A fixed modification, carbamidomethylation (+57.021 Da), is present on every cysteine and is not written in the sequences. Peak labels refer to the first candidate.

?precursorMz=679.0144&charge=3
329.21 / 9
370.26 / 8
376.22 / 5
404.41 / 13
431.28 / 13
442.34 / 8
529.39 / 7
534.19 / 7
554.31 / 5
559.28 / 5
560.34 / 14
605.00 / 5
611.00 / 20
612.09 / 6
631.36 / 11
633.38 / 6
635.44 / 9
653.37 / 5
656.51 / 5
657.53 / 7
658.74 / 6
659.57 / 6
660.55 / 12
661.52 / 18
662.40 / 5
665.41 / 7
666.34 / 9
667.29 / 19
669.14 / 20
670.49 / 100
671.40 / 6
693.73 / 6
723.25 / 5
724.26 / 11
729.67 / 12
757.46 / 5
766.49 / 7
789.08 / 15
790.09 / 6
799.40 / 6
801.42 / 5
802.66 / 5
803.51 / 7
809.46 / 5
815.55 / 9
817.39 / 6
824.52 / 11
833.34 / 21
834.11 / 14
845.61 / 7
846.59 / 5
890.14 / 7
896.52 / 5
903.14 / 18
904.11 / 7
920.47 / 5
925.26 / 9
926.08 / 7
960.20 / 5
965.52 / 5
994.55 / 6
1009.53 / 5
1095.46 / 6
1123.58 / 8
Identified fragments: 431.28 -> y4; 560.34 -> y5; 631.36 -> y6; 920.47 -> y9; 635.44 -> y12++; 890.14 -> y17++; 370.26 -> b4; 667.29 -> b7; 766.49 -> b8; 824.52 -> y16-H2O++; 729.67 -> b15-H2O++; 833.34 -> y8 or y16++
Potential peptides:
1. GQALPLSVSYVSTTAEGAQR - near certain
PTMs: none | Calculated monoisotopic mass: 2034.0382 Da | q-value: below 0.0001

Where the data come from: Cleaved with trypsin. Data acquired on LTQ Orbitrap Velos. Low-resolution MS/MS; allow 0.5 m/z on fragment masses.